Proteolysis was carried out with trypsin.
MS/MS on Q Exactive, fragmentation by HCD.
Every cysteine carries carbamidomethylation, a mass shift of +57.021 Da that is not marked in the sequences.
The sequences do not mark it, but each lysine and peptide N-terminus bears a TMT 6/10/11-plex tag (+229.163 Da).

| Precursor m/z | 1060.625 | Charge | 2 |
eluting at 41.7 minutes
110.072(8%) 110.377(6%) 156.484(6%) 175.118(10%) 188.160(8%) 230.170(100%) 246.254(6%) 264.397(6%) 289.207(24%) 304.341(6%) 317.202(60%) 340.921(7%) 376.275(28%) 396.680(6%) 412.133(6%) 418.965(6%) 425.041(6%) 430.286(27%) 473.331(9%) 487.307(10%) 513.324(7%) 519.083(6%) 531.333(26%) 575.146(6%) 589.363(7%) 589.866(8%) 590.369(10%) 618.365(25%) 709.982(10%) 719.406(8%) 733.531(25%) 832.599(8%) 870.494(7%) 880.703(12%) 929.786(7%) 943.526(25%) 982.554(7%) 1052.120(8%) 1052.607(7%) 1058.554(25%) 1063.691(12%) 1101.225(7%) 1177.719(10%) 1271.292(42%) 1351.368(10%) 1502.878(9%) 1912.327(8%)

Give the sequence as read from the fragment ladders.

Taking the precursor at m/z 1060.625 with its charge of 2+, we get a neutral mass of 2119.235 Da.

Reading the y ions from the C-terminus, with water plus a proton (19.018) as the start:
y1 376.275: +357.257 = K(+229.16)
y2 733.531: +357.256 = K(+229.16)
y3 832.599: +99.068 = V
y? 1177.719: +345.120 = a stretch that the mass alone does not identify
y? 1502.878: +325.159 = a stretch that the mass alone does not identify
The gap from the last y ion to the whole peptide (MH+) is 617.36, which corresponds to a stretch that the mass alone does not identify

Series: b; read from: N-terminus; start: a proton (1.007):
b1 317.202: +316.195 = S with the terminal +229.16
b2 430.286: +113.084 = L/I
b3 531.333: +101.047 = T
b4 618.365: +87.032 = S
b? 943.526: +325.161 = a stretch that the mass alone does not identify
b? 1058.554: +115.028 = D

From b 1058.554, y 832.599 and the neutral mass: 230.10 = a gap that fits E + T, or M + V (order open)

Sequence with mass gaps: SLTS[gap 325.161]D[gap 230.10]VKK. L = Leu or Ile.

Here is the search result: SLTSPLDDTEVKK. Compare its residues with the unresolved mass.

PLD weighs 325.164, for the gap of 325.161.
TE weighs 230.090, for the gap of 230.10.
Its calculated mass is 2119.234 Da, and the precursor gives 2119.235.

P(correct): 0.99
Assigned peaks: 230.17 tag ion; 289.21 a1; 317.20 b1; 376.28 y1; 430.29 b2; 513.32 b3-H2O; 531.33 b3; 589.36 y6++; 589.87 y6++ isotope; 590.37 a4; 618.37 b4; 733.53 y2; 832.60 y3; 943.53 b7; 1058.55 b8; 1177.72 y6; 1502.88 y9